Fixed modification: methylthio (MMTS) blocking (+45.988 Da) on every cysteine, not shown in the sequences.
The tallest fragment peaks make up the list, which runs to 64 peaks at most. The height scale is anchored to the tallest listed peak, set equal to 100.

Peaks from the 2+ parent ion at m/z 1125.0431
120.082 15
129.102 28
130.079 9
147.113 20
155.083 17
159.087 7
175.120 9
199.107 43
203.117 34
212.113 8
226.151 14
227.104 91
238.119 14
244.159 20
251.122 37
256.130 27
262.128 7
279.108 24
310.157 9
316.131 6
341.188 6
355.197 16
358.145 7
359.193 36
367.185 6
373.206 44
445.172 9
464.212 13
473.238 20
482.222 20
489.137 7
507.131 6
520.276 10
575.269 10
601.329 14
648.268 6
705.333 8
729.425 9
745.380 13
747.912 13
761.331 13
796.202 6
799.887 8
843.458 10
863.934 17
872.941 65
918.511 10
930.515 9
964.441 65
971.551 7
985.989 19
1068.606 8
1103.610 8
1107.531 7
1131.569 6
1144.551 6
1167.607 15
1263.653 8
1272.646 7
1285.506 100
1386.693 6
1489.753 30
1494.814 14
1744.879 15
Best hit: FMPEPGTPEYEELKKNPDK (prob. 99%)
Theoretical neutral mass: 2248.0722 Da
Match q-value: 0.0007
Residues whose order the peaks leave open: F1-M2, P3-E4, P5-T7, P8-E9, Y10-E11, E12-L13, P17-D18
Ion assignments:
- 147.113: y1
- 359.193: y3
- 473.238: y4
- 601.329: y5
- 729.425: y6
- 971.551: y8
- 1263.653: y10
- 1489.753: y12
- 745.380: y12 2+
- 1744.879: y15
- 872.941: y15 2+
- 985.989: y17 2+
- 129.102: y1-H2O
- 863.934: y15-H2O 2+
- 251.122: a2
- 238.119: PGT-H2O internal
- 256.130: PGT internal
- 358.145: MPE internal
- 482.222: PEPGT internal
- 761.331: PEYEEL internal
- 120.082: imm. F

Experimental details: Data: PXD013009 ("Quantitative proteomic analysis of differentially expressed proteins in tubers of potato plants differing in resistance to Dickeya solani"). Sample organism: Solanum tuberosum. The sample was digested using trypsin. These spectra were measured on Q Exactive.